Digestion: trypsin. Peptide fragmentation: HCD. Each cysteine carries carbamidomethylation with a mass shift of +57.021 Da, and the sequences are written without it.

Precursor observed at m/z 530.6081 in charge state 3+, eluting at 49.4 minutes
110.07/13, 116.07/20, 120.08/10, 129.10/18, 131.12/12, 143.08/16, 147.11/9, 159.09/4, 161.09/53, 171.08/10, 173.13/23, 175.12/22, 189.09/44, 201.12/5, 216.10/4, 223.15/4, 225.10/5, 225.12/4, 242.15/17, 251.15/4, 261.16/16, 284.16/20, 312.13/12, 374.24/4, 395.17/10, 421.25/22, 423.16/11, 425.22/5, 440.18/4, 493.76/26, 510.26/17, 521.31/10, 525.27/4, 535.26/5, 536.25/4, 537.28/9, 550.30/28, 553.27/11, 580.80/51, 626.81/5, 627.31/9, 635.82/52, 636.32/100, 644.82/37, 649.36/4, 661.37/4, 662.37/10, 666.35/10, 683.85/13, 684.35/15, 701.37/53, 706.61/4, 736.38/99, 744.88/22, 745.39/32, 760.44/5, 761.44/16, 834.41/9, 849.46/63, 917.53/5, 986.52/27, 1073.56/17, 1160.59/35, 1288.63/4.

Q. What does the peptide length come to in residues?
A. Its length is 13 residues.

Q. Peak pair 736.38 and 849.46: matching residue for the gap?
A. The interval measures 113.08 and matches leucine or isoleucine (L/I), residue mass 113.08.

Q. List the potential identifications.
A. TSLQSSHLWEFVR - 99%

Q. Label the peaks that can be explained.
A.
  110.07 imm. H
  120.08 imm. F
  159.09 imm. W
  161.09 a2
  171.08 b2-18
  173.13 SL-28 internal
  175.12 y1
  189.09 b2
  201.12 SL internal
  216.10 QS internal
  223.15 HL-28 internal
  225.10 SH internal
  242.15 LQ internal
  251.15 HL internal
  284.16 b3-18
  312.13 SSH internal
  421.25 y3
  425.22 SSHL internal
  493.76 y7^2
  537.28 y8^2
  550.30 y4
  580.80 y9^2
  635.82 y10-18^2
  636.32 y10-17^2
  644.82 y10^2
  701.37 y11^2
  736.38 y5
  744.88 y12^2
  745.39 y12^2+i
  849.46 y6
  986.52 y7
  1073.56 y8
  1160.59 y9

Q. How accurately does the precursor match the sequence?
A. Calculated m/z: 530.6072; error: +1.7 ppm.